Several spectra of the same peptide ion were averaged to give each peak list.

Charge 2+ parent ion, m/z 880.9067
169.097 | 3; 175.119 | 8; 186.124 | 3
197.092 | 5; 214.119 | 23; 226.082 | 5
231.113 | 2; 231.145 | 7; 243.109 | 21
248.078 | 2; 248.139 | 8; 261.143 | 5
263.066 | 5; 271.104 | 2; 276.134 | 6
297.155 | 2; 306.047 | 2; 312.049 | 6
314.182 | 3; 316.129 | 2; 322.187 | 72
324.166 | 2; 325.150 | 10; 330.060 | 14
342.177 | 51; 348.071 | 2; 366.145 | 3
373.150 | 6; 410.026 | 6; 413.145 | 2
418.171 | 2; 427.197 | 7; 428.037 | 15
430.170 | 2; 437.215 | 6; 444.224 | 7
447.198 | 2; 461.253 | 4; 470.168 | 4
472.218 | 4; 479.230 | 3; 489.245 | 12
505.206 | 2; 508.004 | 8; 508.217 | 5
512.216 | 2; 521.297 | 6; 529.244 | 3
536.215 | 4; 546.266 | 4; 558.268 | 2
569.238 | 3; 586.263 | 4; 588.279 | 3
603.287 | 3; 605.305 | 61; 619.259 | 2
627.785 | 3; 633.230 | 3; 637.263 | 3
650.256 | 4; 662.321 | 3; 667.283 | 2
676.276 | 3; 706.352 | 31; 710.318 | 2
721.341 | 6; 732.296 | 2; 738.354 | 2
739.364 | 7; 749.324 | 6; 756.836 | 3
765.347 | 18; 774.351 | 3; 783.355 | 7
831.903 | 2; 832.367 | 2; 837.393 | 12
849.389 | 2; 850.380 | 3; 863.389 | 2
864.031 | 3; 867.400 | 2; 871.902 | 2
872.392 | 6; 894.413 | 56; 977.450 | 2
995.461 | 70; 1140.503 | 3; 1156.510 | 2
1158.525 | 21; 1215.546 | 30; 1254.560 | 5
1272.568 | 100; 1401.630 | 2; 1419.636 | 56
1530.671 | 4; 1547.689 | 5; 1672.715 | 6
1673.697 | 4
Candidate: VNQFGGYTGMTPADFR [almost certain]
Monoisotopic mass: 1759.7988 Da
Share of listed intensity explained: 78%
Bond coverage: 13 of 15
From protein: D-tagatose-1,6-bisphosphate aldolase subunit GatZ (gatZ, P0C8J8)
Annotated peaks: {"y1": 175.119, "y2": 322.187, "y3": 437.215, "y5": 605.305, "y6": 706.352, "y7": 837.393, "y8": 894.413, "y9": 995.461, "y10": 1158.525, "y11": 1215.546, "y12": 1272.568, "y13": 1419.636, "y13^2+": 710.318, "y14": 1547.689, "y14^2+": 774.351, "b2": 214.119, "b3": 342.177, "b4": 489.245, "b5": 546.266, "b6": 603.287, "b8": 867.400, "b11": 1156.510, "y5-NH3": 588.279, "y9-H2O": 977.450, "y12-H2O": 1254.560, "y12-H2O^2+": 627.785, "y13-H2O": 1401.630, "y14-NH3": 1530.671, "y14-H2O^2+": 765.347, "b2-NH3": 197.092, "b3-H2O": 324.166, "b3-NH3": 325.150, "b4-NH3": 472.218, "b5-NH3": 529.244, "b6-NH3": 586.263, "b7-NH3": 749.324, "b8-H2O": 849.389, "b8-NH3": 850.380, "a2": 186.124, "a3": 314.182, "a4": 461.253, "precursor-H2O^2+": 871.902, "precursor-NH3^2+": 872.392, "PA internal": 169.097, "NQ internal": 243.109, "QF-CO internal": 248.139, "QF internal": 276.134, "NQFG internal": 447.198}

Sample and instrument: The sample was sourced from Escherichia coli. The technique used to fragment the peptides was HCD.